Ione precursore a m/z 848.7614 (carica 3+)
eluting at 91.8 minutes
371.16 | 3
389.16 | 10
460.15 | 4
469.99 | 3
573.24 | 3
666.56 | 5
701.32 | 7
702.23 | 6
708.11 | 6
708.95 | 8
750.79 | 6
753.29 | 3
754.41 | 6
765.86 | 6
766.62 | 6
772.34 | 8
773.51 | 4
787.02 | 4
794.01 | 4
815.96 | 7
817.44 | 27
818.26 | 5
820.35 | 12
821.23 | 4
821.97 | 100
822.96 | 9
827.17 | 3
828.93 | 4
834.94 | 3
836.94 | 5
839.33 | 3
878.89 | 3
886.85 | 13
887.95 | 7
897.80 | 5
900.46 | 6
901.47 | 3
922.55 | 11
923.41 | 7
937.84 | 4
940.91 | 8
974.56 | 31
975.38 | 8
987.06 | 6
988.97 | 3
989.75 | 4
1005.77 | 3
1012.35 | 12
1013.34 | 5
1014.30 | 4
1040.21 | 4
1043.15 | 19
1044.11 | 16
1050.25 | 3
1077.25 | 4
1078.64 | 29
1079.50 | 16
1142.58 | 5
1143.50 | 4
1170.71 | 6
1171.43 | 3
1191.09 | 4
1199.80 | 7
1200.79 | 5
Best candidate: (+57.02)-LEGDSTDLSDQIAELQAQIAELK - less likely
Neutral mass: 2543.262 Da
Fragment assignments: 389.16 is y_3, 460.15 is y_4, 573.24 is y_5, 701.32 is y_6, 772.34 is y_7, 900.46 is y_8, 1142.58 is y_10, 828.93 is y_15++, 886.85 is b_16++, 922.55 is b_17++, 1043.15 is b_19++, 1078.64 is b_20++, 371.16 is y_3-H2O, 754.41 is y_7-H2O, 820.35 is y_15-NH3++ or y_15-H2O++, 773.51 is y_7 13C, 901.47 is y_8 13C, 1143.50 is y_10 13C

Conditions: Digestion was done with trypsin. Fragmentation type: CID. Fragment masses are of low resolution, good to about 0.5 m/z.